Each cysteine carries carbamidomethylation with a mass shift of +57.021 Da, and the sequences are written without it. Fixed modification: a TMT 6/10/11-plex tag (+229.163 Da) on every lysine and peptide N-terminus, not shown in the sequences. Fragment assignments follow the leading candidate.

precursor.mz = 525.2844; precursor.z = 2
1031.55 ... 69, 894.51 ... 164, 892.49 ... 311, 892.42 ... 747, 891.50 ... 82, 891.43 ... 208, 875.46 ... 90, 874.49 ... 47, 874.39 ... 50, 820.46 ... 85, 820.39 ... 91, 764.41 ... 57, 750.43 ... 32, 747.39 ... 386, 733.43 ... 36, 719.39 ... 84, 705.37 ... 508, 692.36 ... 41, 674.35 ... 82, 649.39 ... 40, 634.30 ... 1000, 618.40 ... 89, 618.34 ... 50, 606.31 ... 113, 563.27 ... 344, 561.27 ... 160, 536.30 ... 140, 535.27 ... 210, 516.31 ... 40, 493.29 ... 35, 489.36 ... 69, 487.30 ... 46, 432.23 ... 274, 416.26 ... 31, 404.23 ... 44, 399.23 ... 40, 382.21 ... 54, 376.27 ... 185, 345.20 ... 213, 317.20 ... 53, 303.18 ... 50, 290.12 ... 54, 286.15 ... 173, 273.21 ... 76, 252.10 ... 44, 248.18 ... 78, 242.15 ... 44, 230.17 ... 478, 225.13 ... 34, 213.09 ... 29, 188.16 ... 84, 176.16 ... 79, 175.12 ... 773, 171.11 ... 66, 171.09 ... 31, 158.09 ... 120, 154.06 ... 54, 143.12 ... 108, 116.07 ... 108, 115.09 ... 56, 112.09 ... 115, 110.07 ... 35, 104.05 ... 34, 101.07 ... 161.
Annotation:
175.12 → y1+ +R
303.18 → y2+ +Q
416.26 → y3+ +L
487.30 → y4+ +A
618.34 → y5+ +M
705.37 → y6+ +S
345.20 → b1+ +D
432.23 → b2+ +S
563.27 → b3+ +M
634.30 → b4+ +A
747.39 → b5+ +L
158.09 → y1-NH3+
286.15 → y2-NH3+
399.23 → y3-NH3+
317.20 → a1+
404.23 → a2+
535.27 → a3+
606.31 → a4+
719.39 → a5+
242.15 → int. LQ
290.12 → int. SMA
101.07 → immonium Q
104.05 → immonium M
112.09 → immonium R-NH3
230.17 → intact tag
Peptide call: DSMALQR, 99%
Elemental formula: C40[13C]4H77N12[15N]O14S; Calculated mass: 1048.5538 Da; Backbone bonds with an ion: 6 of 6; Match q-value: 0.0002; Protein match: Stress-70 protein, mitochondrial (NEMVEDRAFT_v1g86017, A7RLN7); Position in protein: 260-266; Species: Nematostella vectensis; Neutral mass: 1048.554 Da; Residues whose order the peaks leave open: none

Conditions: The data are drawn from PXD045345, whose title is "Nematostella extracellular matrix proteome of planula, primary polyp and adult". Sample origin: Nematostella vectensis. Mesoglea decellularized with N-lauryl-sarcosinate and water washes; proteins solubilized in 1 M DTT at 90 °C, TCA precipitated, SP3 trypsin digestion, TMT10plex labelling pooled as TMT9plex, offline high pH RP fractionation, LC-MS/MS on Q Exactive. Sample conditions: material: decellularized mesoglea (extracellular matrix). The protein sample was treated with trypsin for digestion. These spectra were measured on Q Exactive.